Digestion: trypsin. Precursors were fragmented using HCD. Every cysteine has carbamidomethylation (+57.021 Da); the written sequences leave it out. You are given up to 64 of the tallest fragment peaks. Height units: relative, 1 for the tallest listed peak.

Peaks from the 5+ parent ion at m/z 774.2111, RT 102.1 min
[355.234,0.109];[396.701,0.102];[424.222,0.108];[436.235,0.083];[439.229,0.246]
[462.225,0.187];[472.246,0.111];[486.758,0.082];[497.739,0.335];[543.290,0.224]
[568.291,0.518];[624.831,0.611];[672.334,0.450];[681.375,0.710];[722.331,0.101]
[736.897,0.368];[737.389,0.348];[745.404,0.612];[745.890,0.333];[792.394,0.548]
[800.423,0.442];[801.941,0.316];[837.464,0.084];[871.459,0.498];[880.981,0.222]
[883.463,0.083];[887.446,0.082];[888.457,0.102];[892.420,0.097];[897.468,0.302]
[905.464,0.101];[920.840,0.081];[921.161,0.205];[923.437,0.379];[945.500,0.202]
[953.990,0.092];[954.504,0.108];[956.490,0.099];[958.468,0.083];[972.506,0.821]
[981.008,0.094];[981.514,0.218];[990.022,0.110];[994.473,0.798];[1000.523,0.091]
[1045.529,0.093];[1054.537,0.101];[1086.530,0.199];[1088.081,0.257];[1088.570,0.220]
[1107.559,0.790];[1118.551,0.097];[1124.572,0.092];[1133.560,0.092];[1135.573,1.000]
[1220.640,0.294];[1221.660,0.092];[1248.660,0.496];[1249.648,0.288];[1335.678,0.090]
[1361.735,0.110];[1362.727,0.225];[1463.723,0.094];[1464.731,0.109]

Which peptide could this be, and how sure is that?
TLSHPQQMALLDQTKTLAESALQLLYTAKEAGGNPK
Reliability: very high

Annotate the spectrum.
{"internal LQL": 355.234, "b7++": 396.701, "y9++": 436.235, "b4+": 439.229, "b8++": 462.225, "y5+": 472.246, "y10++": 486.758, "b9++": 497.739, "y6+": 543.290, "y11++": 568.291, "y12++": 624.831, "y7+": 672.334, "y13++": 681.375, "y14-NH3++": 736.897, "y14++": 745.404, "b7+": 792.394, "y8+": 800.423, "y15++": 801.941, "y16++": 837.464, "y9+": 871.459, "y17++": 880.981, "b16-H2O++": 888.457, "b16++": 897.468, "y26+++": 920.840, "b8+": 923.437, "y18++": 945.500, "b17++": 953.990, "y10-H2O+": 954.504, "y10+": 972.506, "y19++": 981.008, "y19++ M+1": 981.514, "b9+": 994.473, "b19-NH3++": 1045.529, "y21++": 1088.081, "b20-H2O++": 1088.570, "b10+": 1107.559, "y11-NH3+": 1118.551, "b21-NH3++": 1124.572, "y11+": 1135.573, "b11+": 1220.640, "y12+": 1248.660, "b12+": 1335.678, "y13+": 1361.735, "b13+": 1463.723, "b13+ M+1": 1464.731}

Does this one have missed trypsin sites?
n = 2; after K15 and K29.